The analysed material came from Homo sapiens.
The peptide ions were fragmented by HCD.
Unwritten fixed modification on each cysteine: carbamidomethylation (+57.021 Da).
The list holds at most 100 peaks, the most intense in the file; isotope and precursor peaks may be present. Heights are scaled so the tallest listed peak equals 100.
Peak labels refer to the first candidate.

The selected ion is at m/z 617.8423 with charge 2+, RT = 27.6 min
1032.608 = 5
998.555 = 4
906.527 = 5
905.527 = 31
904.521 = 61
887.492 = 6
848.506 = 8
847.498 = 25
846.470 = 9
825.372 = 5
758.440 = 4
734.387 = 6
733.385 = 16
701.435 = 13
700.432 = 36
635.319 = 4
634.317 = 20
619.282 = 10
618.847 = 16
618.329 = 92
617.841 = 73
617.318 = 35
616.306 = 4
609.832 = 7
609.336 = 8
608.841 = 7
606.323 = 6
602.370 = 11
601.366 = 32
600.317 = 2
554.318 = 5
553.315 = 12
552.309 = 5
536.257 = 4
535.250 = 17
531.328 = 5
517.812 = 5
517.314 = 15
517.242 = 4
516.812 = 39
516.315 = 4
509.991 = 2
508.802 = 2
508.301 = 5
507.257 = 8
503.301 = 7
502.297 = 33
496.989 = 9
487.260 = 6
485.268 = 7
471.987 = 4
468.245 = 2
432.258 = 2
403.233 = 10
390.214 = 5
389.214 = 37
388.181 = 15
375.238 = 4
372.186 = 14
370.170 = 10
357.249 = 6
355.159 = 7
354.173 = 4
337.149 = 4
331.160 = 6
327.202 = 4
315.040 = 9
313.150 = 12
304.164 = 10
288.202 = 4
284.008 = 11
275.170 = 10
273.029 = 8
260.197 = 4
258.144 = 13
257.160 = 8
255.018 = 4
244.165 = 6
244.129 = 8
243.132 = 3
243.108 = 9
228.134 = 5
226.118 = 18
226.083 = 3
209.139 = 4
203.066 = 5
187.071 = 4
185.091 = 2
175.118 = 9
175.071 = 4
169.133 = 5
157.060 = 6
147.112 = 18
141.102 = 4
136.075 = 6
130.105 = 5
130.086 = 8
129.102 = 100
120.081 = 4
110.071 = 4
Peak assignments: 120.08 F immonium, 129.10 y1-H2O+, 130.09 y1-NH3+, 130.11 y1-H2O+ isotope, 147.11 y1+, 175.07 a2+, 203.07 b2+, 228.13 internal IN, 243.11 internal NQ, 244.13 internal DK, 257.16 y2-H2O+, 258.14 y2-NH3+, 275.17 y2+, 304.16 internal GFV, 313.15 b3-H2O+, 327.20 internal VIN, 331.16 b3+, 370.17 b4-H2O+, 372.19 y3-NH3+, 388.18 b4+, 389.21 y3+, 390.21 y3+ isotope, 403.23 internal GFVV, 432.26 internal KGFV, 485.27 y4-NH3+, 502.30 y4+, 503.30 y4+ isotope, 507.26 a5+, 508.30 y9-NH3++, 508.80 y9-NH3++ isotope, 516.81 y9++, 517.24 b5-H2O+, 517.31 y9++ isotope, 517.81 y9++ 2nd isotope, 535.25 b5+, 536.26 b5+ isotope, 601.37 y5+, 602.37 y5+ isotope, 606.32 a6+, 608.84 parent-H2O++, 617.84 parent++, 634.32 b6+, 635.32 b6+ isotope, 700.43 y6+, 701.44 y6+ isotope, 733.39 b7+, 734.39 b7+ isotope, 846.47 b8+, 847.50 y7+, 848.51 y7+ isotope, 887.49 y8-NH3+, 904.52 y8+, 905.53 y8+ isotope, 906.53 y8+ 2nd isotope, 1032.61 y9+
Top hit: SDKGFVVINQK
Certainty: high
Mods: none | Monoisotopic mass: 1233.6717 Da | Error: -1.4 ppm | Intensity explained: 69% | Backbone bonds with an ion: 9 of 10 | Precursor neutral mass: 1233.670 Da | Order not fixed by the main ion series: S1-D2